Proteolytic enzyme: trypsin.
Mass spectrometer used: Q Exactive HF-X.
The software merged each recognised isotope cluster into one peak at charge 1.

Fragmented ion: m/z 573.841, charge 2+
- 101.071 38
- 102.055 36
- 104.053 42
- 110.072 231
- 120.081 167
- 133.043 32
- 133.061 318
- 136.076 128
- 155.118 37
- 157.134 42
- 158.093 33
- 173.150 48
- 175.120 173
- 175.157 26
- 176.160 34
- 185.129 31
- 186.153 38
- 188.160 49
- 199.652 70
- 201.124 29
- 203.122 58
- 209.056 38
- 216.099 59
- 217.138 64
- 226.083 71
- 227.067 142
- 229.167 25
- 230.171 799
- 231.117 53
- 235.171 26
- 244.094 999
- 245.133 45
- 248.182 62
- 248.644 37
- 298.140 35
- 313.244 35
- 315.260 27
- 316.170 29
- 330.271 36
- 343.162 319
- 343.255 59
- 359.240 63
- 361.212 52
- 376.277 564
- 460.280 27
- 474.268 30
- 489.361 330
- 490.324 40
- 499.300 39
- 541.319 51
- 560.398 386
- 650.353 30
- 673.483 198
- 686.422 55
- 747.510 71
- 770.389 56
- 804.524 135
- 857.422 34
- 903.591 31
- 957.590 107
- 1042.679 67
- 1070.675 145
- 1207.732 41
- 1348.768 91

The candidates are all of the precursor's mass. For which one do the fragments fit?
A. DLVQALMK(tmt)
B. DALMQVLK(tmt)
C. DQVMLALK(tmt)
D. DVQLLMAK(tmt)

DQVMLALK(tmt), listed as C.

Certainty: 99%
Peak labels: 101.071 [Imm-Q] | 104.053 [Imm-M] | 157.134 [internal LA-CO] | 185.129 [internal LA] | 203.122 [internal VM-CO] | 216.099 [a2] | 217.138 [internal ML-CO] | 226.083 [b2-H2O] | 227.067 [b2-NH3] | 230.171 [whole tag] | 231.117 [internal VM] | 244.094 [b2] | 245.133 [internal ML] | 316.170 [internal MLA] | 343.162 [b3] | 376.277 [y1] | 489.361 [y2] | 560.398 [y3] | 673.483 [y4] | 804.524 [y5] | 903.591 [y6]